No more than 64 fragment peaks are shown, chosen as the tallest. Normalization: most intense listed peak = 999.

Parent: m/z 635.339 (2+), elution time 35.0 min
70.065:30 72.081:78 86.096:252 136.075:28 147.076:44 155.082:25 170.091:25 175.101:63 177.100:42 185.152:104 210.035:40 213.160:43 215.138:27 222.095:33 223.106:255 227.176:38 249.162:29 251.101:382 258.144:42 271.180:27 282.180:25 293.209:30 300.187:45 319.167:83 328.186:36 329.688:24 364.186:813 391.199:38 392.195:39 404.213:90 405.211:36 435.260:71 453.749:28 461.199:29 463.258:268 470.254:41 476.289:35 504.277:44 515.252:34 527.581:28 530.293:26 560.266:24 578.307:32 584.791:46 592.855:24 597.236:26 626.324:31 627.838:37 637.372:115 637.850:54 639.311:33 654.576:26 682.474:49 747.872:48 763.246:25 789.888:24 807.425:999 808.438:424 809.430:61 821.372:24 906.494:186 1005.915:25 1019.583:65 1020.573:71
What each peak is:
807.425	y7+
404.213	y7++
906.494	y8+ +V
453.749	y8++
1019.583	y9+ +L
251.101	b2+ +SY
364.186	b3+ +L
463.258	b4+ +V
476.289	y4-H2O+
223.106	a2+
435.260	a4+
626.324	prec-H2O++
213.160	internal LV
461.199	internal PSEF
70.065	immonium P
72.081	immonium V
86.096	immonium L/I
136.075	immonium Y
Peptide candidates:
* SYLVPSEFVTK | 0.90
Calculated monoisotopic mass: 1268.6653 Da; Protein match: Formate/nitrate transporter (MEALZ_1280, G4SVJ7); Location: 2-12; Species: Methylotuvimicrobium alcaliphilum; Observed mass: 1268.663 Da; Residues the ladder does not order: S1-Y2, P5-K11

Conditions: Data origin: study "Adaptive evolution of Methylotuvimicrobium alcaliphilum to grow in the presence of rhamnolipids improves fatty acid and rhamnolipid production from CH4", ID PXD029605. The material is from Methylotuvimicrobium alcaliphilum 20Z. Conditions of this sample: material: cells; medium: Pi medium with methane. Cleaved with trypsin. The instrument used was 6550 iFunnel Q-TOF LC/MS.